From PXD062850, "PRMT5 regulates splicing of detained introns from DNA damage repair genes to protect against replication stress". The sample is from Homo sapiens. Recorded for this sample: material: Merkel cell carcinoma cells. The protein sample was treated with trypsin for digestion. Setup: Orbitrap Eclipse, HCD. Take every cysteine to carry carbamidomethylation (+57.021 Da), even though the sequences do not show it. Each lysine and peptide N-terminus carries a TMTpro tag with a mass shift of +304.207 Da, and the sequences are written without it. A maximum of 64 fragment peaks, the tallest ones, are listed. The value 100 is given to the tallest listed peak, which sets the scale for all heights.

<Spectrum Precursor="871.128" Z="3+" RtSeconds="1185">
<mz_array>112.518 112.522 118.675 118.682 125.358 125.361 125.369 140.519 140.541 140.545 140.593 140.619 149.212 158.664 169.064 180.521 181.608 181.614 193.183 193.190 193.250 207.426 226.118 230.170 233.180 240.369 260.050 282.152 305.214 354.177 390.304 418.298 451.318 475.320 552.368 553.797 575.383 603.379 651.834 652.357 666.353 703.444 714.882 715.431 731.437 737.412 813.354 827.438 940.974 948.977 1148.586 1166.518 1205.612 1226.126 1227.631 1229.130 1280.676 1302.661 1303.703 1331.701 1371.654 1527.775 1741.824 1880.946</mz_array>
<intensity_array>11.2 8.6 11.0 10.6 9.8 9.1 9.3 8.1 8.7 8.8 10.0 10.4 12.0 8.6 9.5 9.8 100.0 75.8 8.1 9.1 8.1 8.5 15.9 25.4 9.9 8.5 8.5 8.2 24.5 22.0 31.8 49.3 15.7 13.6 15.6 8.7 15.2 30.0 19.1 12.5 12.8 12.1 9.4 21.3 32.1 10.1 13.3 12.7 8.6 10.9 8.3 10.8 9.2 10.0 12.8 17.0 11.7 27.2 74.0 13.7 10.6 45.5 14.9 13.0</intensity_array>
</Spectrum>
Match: IGQQPQQPGAPPQQDYTK + a sodium ion in place of a proton (+21.982 Da) (site open)
Confidence: 0.90
Explained peaks: 226.118 -> internal-PGA; 305.214 -> intact tag; 354.177 -> internal-QQP; 390.304 -> a1; 418.298 -> b1; 451.318 -> y1; 475.320 -> b2; 552.368 -> y2; 575.383 -> a3; 603.379 -> b3; 651.834 -> y8 2+; 703.444 -> a4; 715.431 -> y3; 731.437 -> b4; 940.974 -> y14 2+; 1205.612 -> y7; 1302.661 -> y8; 1527.775 -> y11; 1880.946 -> y14